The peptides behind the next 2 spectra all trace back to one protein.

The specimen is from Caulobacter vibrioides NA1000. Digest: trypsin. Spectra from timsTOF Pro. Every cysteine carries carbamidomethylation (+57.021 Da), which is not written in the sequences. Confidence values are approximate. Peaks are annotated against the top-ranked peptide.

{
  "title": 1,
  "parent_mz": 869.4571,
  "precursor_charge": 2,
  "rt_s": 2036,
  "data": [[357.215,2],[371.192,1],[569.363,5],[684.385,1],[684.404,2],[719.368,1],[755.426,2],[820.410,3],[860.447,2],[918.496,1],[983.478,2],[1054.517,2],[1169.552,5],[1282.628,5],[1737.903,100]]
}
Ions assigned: y6 = 719.368, y7 +T = 820.410, y8 +Y = 983.478, y9 +A = 1054.517, y10 +D = 1169.552, y11 +L = 1282.628, b3 +LKD = 357.215, b5 +VL = 569.363, b6 +D = 684.385, b7 +A = 755.426, b8 +Y = 918.496, parent-H2O++ = 860.447, parent = 1737.903
Assignment: LKDVLDAYTTSDLQR (confident)

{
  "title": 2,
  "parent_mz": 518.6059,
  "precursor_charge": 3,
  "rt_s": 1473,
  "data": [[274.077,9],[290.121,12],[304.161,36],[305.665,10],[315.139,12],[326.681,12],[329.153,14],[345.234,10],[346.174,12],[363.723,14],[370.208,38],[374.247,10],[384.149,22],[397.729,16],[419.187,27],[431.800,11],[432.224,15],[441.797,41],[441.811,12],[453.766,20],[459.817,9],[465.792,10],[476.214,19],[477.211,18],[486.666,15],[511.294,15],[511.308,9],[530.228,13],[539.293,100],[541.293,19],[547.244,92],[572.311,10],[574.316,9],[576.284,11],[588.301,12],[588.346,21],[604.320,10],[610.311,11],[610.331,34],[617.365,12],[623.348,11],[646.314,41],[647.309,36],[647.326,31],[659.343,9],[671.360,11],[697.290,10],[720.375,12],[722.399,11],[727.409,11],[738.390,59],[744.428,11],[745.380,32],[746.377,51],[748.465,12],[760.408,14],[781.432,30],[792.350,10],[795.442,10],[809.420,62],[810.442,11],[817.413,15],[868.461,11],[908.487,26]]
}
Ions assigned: y2 +ER = 304.161, y3 +D = 419.187, y4 +G = 476.214, y5 +A = 547.244, y6 +V = 646.314, y7 +V = 745.380, b3 +RDG = 329.153, b5 +PL = 539.293, b6 +A = 610.331, b6++ = 305.665, b7 +Q = 738.390, b8 +A = 809.420, b9 +V = 908.487, y5-NH3 = 530.228, y12-H2O++ = 604.320, b7-H2O = 720.375, a5 = 511.294, a8 = 781.432, int. AQAV = 370.208
Assignment: RDGPLAQAVVAGDER (confident)

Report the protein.
Phosphate-specific transport system accessory protein PhoU homolog (phoU, B8GYG5).

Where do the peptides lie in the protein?
RDGPLAQAVVAGDER (41-55), LKDVLDAYTTSDLQR (135-149).

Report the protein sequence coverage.
The coverage comes to 30 of 230 residues, or 13%.